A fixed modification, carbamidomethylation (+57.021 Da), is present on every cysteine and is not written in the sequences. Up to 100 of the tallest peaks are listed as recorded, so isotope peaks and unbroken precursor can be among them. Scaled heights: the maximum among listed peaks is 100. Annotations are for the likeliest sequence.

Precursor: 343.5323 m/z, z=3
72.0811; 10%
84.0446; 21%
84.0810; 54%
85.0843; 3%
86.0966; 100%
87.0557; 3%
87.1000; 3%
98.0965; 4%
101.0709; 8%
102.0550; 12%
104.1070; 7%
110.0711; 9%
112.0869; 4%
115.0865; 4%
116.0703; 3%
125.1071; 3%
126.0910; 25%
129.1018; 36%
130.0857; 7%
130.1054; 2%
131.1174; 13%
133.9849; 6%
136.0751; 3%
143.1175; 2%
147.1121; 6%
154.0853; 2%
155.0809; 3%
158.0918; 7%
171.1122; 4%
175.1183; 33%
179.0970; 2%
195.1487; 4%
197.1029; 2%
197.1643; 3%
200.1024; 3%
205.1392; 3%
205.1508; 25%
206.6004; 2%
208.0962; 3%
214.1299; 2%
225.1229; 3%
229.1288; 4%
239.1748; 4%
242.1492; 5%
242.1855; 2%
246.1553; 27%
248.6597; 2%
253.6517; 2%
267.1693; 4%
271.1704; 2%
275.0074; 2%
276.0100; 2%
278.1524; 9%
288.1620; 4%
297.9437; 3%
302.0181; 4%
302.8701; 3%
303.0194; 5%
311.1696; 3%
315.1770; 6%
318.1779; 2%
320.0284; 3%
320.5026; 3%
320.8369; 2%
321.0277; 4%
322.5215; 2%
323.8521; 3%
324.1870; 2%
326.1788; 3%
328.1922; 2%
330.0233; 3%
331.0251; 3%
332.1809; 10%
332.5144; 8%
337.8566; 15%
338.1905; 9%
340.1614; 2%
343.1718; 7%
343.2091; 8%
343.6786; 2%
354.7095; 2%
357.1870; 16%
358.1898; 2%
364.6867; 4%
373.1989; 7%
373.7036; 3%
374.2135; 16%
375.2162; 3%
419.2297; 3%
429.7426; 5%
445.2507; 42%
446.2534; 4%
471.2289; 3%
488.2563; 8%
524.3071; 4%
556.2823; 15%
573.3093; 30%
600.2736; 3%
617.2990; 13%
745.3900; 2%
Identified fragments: 175.1183 [y1 +R], 246.1553 [y2 +A], 374.2135 [y3 +Q], 488.2563 [y4 +N], 617.2990 [y5 +E], 745.3900 [y6 +K], 373.1989 [y6²⁺], 429.7426 [y7²⁺ +L], 171.1122 [b1 +[+42.0106]-K], 271.1704 [b4²⁺ +LKE], 328.1922 [b5²⁺ +N], 158.0918 [y1-NH3], 229.1288 [y2-NH3], 357.1870 [y3-NH3], 179.0970 [y3-NH3²⁺], 471.2289 [y4-NH3], 600.2736 [y5-NH3], 364.6867 [y6-NH3²⁺], 267.1693 [b2-NH3], 524.3071 [b4-NH3], 419.2297 [b7-NH3²⁺], 143.1175 [a1], 337.8566 [p-NH3³⁺], 84.0446 [Imm-E-H2O], 84.0810 [Imm-K-NH3], 86.0966 [Imm-L/I], 87.0557 [Imm-N], 101.0709 [Imm-Q], 102.0550 [Imm-E], 112.0869 [Imm-R-NH3], 85.0843 [Imm-K-NH3 isotope], 87.1000 [Imm-L/I isotope], 338.1905 [p-NH3³⁺ isotope], 358.1898 [y3-NH3 isotope], 373.7036 [y6²⁺ isotope], 375.2162 [y3 isotope]
Match: [+42.0106]-KLKENQAR (85%) or something else (15%)
Mods: acetylation on the N-terminus
Elemental formula: C43H77N15O14
Theoretical neutral mass: 1027.5774 Da
Bonds covered: 7 of 7
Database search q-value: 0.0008
Source protein: Myosin-6 (Myh6, Q02566)
Residues: 1109-1116
Protein's organism: Mus musculus
Observed mass: 1027.575 Da

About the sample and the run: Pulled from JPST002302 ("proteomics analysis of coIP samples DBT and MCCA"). In terms of species, the sample is from Mus musculus. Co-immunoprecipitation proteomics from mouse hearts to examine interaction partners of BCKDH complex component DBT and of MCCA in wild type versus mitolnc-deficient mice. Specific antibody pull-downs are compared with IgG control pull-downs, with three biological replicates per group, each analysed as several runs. Experimental condition: genotype: wild type; treatment: anti-MCCA antibody pull-down. Digestion of the proteins employed trypsin. Fragmentation by HCD; spectra measured on Q Exactive.